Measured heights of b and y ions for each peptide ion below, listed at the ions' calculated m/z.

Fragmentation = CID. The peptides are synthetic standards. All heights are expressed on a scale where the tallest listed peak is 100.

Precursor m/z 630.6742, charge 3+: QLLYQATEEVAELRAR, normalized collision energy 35
242.150 4 b2
246.156 1 y2
258.174 4 y4^2+
322.696 1 y5^2+
355.234 3 b3
358.214 1 y6^2+
402.257 1 y3
407.748 2 y7^2+
472.270 5 y8^2+
515.341 4 y4
518.297 4 b4
536.791 9 y9^2+
587.315 22 y10^2+
622.833 50 y11^2+
644.384 1 y5
646.356 2 b5
686.863 100 y12^2+
715.421 2 y6
717.393 7 b6
768.394 85 y13^2+
814.489 3 y7
818.441 14 b7
822.933 5 b14^2+
824.936 88 y14^2+
881.478 16 y15^2+
943.532 1 y8
947.483 1 b8
1072.575 1 y9
1076.526 1 b9
1175.594 1 b10
1246.631 1 b11

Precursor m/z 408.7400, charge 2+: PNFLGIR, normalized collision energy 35
175.119 9 y1
212.103 51 b2
229.658 1 y4^2+
288.203 4 y2
303.192 1 y5^2+
345.224 68 y3
359.171 30 b3
360.214 6 y6^2+
458.309 44 y4
472.255 12 b4
529.277 2 b5
605.377 100 y5
642.361 4 b6
719.420 37 y6

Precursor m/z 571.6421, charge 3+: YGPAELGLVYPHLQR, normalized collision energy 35
175.119 1 y1
221.092 7 b2
277.164 16 y4^2+
303.178 3 y2
318.145 3 b3
325.690 23 y5^2+
389.182 7 b4
407.222 23 y6^2+
416.262 5 y3
456.756 14 y7^2+
513.298 13 y8^2+
518.225 26 b5
541.809 100 y9^2+
553.320 6 y4
598.351 74 y10^2+
631.309 17 b6
649.332 1 b12^2+
650.373 52 y5
662.872 59 y11^2+
688.330 3 b7
698.391 32 y12^2+
705.874 1 b13^2+
746.917 89 y13^2+
769.904 2 b14^2+
775.428 60 y14^2+
801.414 7 b8
813.437 23 y6
900.483 19 b9
912.505 6 y7
1025.589 1 y8
1063.546 3 b10
1082.611 1 y9
1160.599 1 b11
1195.695 1 y10
1324.737 1 y11

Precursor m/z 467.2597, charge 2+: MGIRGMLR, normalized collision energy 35
175.119 14 y1
189.069 1 b2
258.142 2 b5^2+
288.203 14 y2
302.153 1 b3
323.662 3 b6^2+
373.229 1 y6^2+
401.739 7 y7^2+
419.243 2 y3
458.254 100 b4
476.265 1 y4
515.276 1 b5
632.366 1 y5
646.316 56 b6
745.450 1 y6
759.400 17 b7
802.472 1 y7

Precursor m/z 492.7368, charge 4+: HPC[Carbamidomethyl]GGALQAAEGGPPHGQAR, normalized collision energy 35
175.119 1 y1
190.103 1 y5^3+
198.078 1 b3^2+
216.122 1 y4^2+
235.119 2 b2
246.156 1 y2
254.805 1 y7^3+
255.100 1 b5^2+
273.812 1 y8^3+
284.651 1 y5^2+
290.618 1 b6^2+
333.178 5 y6^2+
335.834 2 y10^3+
347.160 27 b7^2+
359.513 13 y11^3+
374.215 1 y3
381.704 33 y7^2+
383.192 17 y12^3+
395.150 1 b3
410.215 34 y8^2+
411.190 47 b8^2+
425.878 27 y13^3+
431.236 3 y4
438.725 82 y9^2+
446.708 81 b9^2+
452.171 1 b4
463.573 8 y14^3+
482.227 68 b10^2+
503.247 83 y10^2+
506.259 1 y16^3+
509.193 1 b5
513.237 1 b16^3+
525.266 1 y17^3+
532.244 1 b17^3+
538.765 61 y11^2+
546.748 33 b11^2+
568.295 3 y5
574.284 100 y12^2+
575.259 28 b12^2+
578.609 2 y18^3+
580.230 26 b6
598.609 1 b19^3+
603.770 13 b13^2+
638.313 17 y13^2+
665.348 2 y6
693.314 15 b7
700.822 1 b15^2+
730.374 1 y15^2+
762.401 1 y7
769.352 1 b16^2+
787.395 1 y17^2+
819.422 1 y8
821.372 8 b8
867.410 1 y18^2+
876.443 1 y9
892.409 6 b9
963.447 1 b10
1005.486 1 y10
1076.523 1 y11
1092.489 1 b11

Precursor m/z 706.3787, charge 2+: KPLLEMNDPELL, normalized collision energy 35
226.155 1 b2
245.186 3 y2
339.239 2 b3
374.229 1 y3
452.323 7 b4
471.242 13 b8^2+
471.281 13 y4
519.768 1 b9^2+
581.366 6 b5
584.289 14 b10^2+
586.308 2 y5
640.831 100 b11^2+
700.351 1 y6
712.406 1 b6
826.449 4 b7
831.392 3 y7
941.476 23 b8
960.434 4 y8
1038.529 1 b9
1073.518 2 y9
1167.571 18 b10
1186.602 1 y10
1280.656 1 b11
1283.655 1 y11

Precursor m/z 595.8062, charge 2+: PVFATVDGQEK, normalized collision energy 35
197.128 17 b2
276.155 1 y2
344.197 16 b3
404.214 1 y3
415.234 15 b4
461.235 17 y4
516.282 9 b5
547.280 1 y10^2+
576.262 19 y5
615.350 4 b6
675.331 21 y6
730.377 11 b7
776.378 41 y7
787.398 1 b8
847.416 32 y8
915.457 2 b9
994.484 100 y9
1044.500 3 b10
1093.552 3 y10

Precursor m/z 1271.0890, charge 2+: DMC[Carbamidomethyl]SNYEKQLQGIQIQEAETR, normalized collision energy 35
405.209 2 y3
407.105 1 b3
476.246 11 y4
494.137 1 b4
605.289 8 y5
608.180 1 b5
635.266 1 b10^2+
699.295 1 b11^2+
727.806 1 b12^2+
733.348 22 y6
757.402 1 y13^2+
771.244 11 b6
784.348 1 b13^2+
821.450 7 y14^2+
846.432 24 y7
848.377 2 b14^2+
885.971 2 y15^2+
900.286 6 b7
967.503 6 y16^2+
968.948 1 b16^2+
974.490 61 y8
1024.524 6 y17^2+
1028.381 5 b8
1033.469 1 b17^2+
1068.040 9 y18^2+
1068.988 1 b18^2+
1087.574 17 y9
1133.509 1 b19^2+
1144.596 100 y10
1148.055 16 y19^2+
1156.440 25 b9
1184.033 2 b20^2+
1213.576 100 y20^2+
1272.654 3 y11
1385.738 67 y12
1397.582 17 b11
1454.604 3 b12
1513.797 47 y13
1567.688 13 b13
1641.892 37 y14
1695.746 6 b14
1770.934 17 y15
1808.831 9 b15
1933.998 4 y16
1936.889 4 b16

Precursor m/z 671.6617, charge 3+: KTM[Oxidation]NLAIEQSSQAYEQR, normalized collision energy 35
230.150 1 b2
246.118 1 b4^2+
298.145 1 y4^2+
303.178 27 y2
333.664 1 y5^2+
338.178 1 b6^2+
377.185 1 b3
394.720 3 b7^2+
397.693 6 y6^2+
432.220 57 y3
441.209 6 y7^2+
459.242 12 b8^2+
484.725 7 y8^2+
491.228 1 b4
523.271 16 b9^2+
548.755 22 y9^2+
566.787 36 b10^2+
595.283 82 y4
604.312 16 b5
610.303 14 b11^2+
613.276 13 y10^2+
666.321 36 y5
674.332 1 b12^2+
675.349 6 b6
705.336 3 y12^2+
709.851 100 b13^2+
761.878 1 y13^2+
788.433 36 b7
791.383 70 b14^2+
794.379 27 y6
818.900 1 y14^2+
855.904 41 b15^2+
881.411 29 y7
917.476 17 b8
919.933 31 b16^2+
942.941 1 y16^2+
968.443 20 y8
1045.535 11 b9
1096.502 6 y9
1132.567 5 b10
1219.599 4 b11
1225.544 2 y10
1347.657 1 b12
1418.694 1 b13

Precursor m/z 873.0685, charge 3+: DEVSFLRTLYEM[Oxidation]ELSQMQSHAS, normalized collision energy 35
245.077 1 b2
314.146 9 y3
344.145 8 b3
394.671 1 y7^2+
401.178 26 y4
424.219 3 b7^2+
431.177 4 b4
438.187 4 y8^2+
529.237 24 y5
531.285 12 b9^2+
559.251 4 y10^2+
578.246 5 b5
612.817 7 b10^2+
632.768 7 y11^2+
660.277 56 y6
677.338 11 b11^2+
691.330 11 b6
697.290 18 y12^2+
750.856 31 b12^2+
778.821 42 y13^2+
788.336 37 y7
815.377 83 b13^2+
835.363 24 y14^2+
847.431 38 b7
875.368 2 y8
885.887 5 y15^2+
915.435 45 b15^2+
948.479 16 b8
963.938 13 y16^2+
979.464 64 b16^2+
988.452 22 y9
1020.480 20 y17^2+
1044.984 100 b17^2+
1061.563 59 b9
1117.494 8 y10
1137.530 29 y19^2+
1187.064 7 y20^2+
1224.626 34 b10
1251.586 2 y21^2+
1264.530 5 y11
1353.668 15 b11
1393.572 4 y12
1500.704 2 b12
1556.636 2 y13
1629.746 4 b13
1669.720 1 y14
1742.831 2 b14
1829.863 1 b15
1957.921 1 b16

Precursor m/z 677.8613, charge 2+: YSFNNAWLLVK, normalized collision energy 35
246.181 16 y2
251.103 12 b2
359.265 31 y3
365.237 1 y6^2+
398.171 2 b3
422.258 2 y7^2+
472.349 48 y4
479.279 2 y8^2+
512.214 13 b4
552.814 100 y9^2+
596.330 21 y10^2+
626.257 18 b5
658.429 81 y5
697.294 10 b6
729.466 51 y6
843.509 53 y7
883.373 8 b7
957.552 87 y8
996.457 14 b8
1104.620 58 y9
1109.542 18 b9
1191.652 35 y10
1208.610 29 b10

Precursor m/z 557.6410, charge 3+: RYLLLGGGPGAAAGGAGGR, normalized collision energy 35
175.119 1 y1
209.114 1 y5^2+
217.132 1 b3^2+
232.140 2 y2
273.143 1 y7^2+
273.674 1 b4^2+
289.162 9 y3
308.662 2 y8^2+
320.172 1 b2
330.216 1 b5^2+
344.180 1 y9^2+
358.726 1 b6^2+
360.199 6 y4
387.237 1 b7^2+
415.748 3 b8^2+
417.220 22 y5
421.217 17 y11^2+
433.256 1 b3
449.728 5 y12^2+
464.274 2 b9^2+
474.242 61 y6
478.239 1 y13^2+
492.785 13 b10^2+
506.750 7 y14^2+
528.303 45 b11^2+
545.279 41 y7
546.340 15 b4
563.822 10 b12^2+
599.341 100 b13^2+
616.316 29 y8
619.834 2 y16^2+
627.851 45 b14^2+
656.362 16 b15^2+
659.424 6 b5
676.376 2 y17^2+
687.353 5 y9
691.881 32 b16^2+
716.445 2 b6
720.391 12 b17^2+
744.375 2 y10
748.902 4 b18^2+
773.467 3 b7
830.488 12 b8
841.427 3 y11
898.449 1 y12
927.541 1 b9
955.470 1 y13
984.562 1 b10
1012.492 1 y14
1055.600 2 b11
1125.576 1 y15
1126.637 1 b12
1238.660 1 y16

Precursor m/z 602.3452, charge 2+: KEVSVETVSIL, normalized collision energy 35
245.186 15 y2
258.145 2 b2
272.160 1 b5^2+
332.218 19 y3
357.213 11 b3
387.206 1 b7^2+
431.286 11 y4
436.740 3 b8^2+
444.245 8 b4
480.256 18 b9^2+
532.334 17 y5
536.798 100 b10^2+
543.314 64 b5
661.377 28 y6
672.356 27 b6
760.445 4 y7
773.404 14 b7
847.477 7 y8
872.472 75 b8
946.546 6 y9
959.504 40 b9
1072.589 29 b10
1075.588 1 y10

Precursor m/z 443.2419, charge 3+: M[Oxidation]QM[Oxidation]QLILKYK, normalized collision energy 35
147.113 1 y1
219.639 1 y3^2+
276.101 15 b2
276.181 15 y4^2+
310.176 12 y2
332.723 20 y5^2+
389.265 8 y6^2+
423.137 7 b3
438.271 2 y3
453.295 11 y7^2+
509.775 2 b8^2+
526.812 43 y8^2+
551.195 100 b4
551.355 100 y4
590.842 9 y9^2+
591.307 9 b9^2+
664.279 63 b5
664.439 63 y5
777.363 6 b6
777.523 6 y6
890.447 2 b7
905.582 1 y7
1018.542 1 b8